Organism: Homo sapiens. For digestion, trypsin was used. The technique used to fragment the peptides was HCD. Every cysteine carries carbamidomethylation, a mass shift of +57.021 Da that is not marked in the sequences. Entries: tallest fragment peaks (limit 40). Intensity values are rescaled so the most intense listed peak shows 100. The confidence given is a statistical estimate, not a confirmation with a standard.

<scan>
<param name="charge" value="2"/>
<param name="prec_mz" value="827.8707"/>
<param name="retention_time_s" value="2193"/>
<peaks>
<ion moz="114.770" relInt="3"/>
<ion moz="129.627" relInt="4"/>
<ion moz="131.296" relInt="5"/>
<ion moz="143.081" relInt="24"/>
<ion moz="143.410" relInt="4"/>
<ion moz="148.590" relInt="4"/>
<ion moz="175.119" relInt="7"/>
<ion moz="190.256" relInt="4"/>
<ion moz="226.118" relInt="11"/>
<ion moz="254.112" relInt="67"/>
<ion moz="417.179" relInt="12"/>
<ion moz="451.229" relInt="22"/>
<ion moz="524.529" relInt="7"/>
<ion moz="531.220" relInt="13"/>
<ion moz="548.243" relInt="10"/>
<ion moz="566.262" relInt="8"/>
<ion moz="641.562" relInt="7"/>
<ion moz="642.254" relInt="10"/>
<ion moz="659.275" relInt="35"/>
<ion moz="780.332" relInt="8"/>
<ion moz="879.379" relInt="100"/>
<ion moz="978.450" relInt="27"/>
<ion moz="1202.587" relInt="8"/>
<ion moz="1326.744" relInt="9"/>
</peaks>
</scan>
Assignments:
175.119  y1
254.112  b2-H2O
417.179  b3-H2O
451.229  y3
531.220  b4-H2O
548.243  y4-H2O
566.262  y4
659.275  b5-H2O
879.379  y7
978.450  y8
Rank 1: [Acetyl]-TQYNQVPSEDFER, probability 90%
Modified residues: acetylation on the N-terminus
Elemental formula: C71H103N19O27
Calculated mass: 1653.7271 Da
Explained intensity: 74%
From protein: Coxsackievirus and adenovirus receptor (CXADR, P78310)
Species: Homo sapiens
Observed mass: 1653.727 Da